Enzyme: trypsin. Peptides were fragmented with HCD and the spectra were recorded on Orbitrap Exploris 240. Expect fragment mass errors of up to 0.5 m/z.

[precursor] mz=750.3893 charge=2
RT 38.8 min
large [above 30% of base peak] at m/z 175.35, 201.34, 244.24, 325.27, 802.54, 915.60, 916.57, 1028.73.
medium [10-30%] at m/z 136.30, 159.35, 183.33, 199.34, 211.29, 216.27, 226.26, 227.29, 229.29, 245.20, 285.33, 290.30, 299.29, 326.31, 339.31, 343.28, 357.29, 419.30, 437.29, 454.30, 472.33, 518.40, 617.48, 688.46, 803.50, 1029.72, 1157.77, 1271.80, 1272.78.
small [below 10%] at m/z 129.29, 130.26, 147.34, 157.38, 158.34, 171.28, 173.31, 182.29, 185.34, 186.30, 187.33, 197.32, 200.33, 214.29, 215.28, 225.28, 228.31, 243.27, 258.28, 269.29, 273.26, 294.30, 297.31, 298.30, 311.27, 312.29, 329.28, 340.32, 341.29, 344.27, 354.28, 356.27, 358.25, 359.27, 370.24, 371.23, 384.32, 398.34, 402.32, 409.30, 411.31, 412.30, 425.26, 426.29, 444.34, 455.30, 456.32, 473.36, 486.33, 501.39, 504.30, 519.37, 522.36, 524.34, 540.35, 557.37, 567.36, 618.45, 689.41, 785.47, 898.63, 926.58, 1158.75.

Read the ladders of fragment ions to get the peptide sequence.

Since the precursor at m/z 750.3893 has charge 2+, its neutral mass is 1498.764 Da.

y ions: C-terminus first, starting mass water plus a proton (19.018):
y1 175.35: +156.33 = R
y2 290.30: +114.95 = D
y3 419.30: +129.00 = E
y4 518.40: +99.10 = V
y5 617.48: +99.08 = V
y6 688.46: +70.98 = A
y7 802.54: +114.08 = N
y8 915.60: +113.06 = L/I
y9 1028.73: +113.13 = L/I
y10 1157.77: +129.04 = E
y11 1271.80: +114.03 = N
Subtract the last y ion from the whole peptide (MH+): 227.97 = maybe D + L/I, or E + V, or M + P, or N + N; order not shown

The b series goes from the N-terminus, and its starting value is a proton (1.007):
b2 229.29: +228.28 = maybe D + L/I, or E + V, or M + P, or N + N; order not shown
b3 343.28: +113.99 = N
b4 472.33: +129.05 = E

Combined: [228.28 Da]NELLNAVVEDR. These steps give only the mass of each gap. L is written for L/I.

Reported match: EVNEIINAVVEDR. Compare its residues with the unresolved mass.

228.28 Da is EV, whose residues add up to 228.111.
The peptide's calculated mass is 1498.763 Da.

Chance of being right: 0.99
Peaks accounted for: y1 = 175.35, a2 = 201.34, b2-H2O = 211.29, b2 = 229.29, y2-NH3 = 273.26, y2 = 290.30, b3-H2O = 325.27, b3 = 343.28, y3-NH3 = 402.32, y3 = 419.30, a4 = 444.34, b4-H2O = 454.30, b4 = 472.33, b4 M+1 = 473.36, y4-NH3 = 501.39, y4 = 518.40, y4 M+1 = 519.37, a5 = 557.37, b5-H2O = 567.36, y5 = 617.48, y5 M+1 = 618.45, y6 = 688.46, y6 M+1 = 689.41, y7-NH3 = 785.47, y7 = 802.54, y7 M+1 = 803.50, y8-NH3 = 898.63, y8 = 915.60, y8 M+1 = 916.57, y9 = 1028.73, y9 M+1 = 1029.72, y10 = 1157.77, y10 M+1 = 1158.75, y11 = 1271.80, y11 M+1 = 1272.78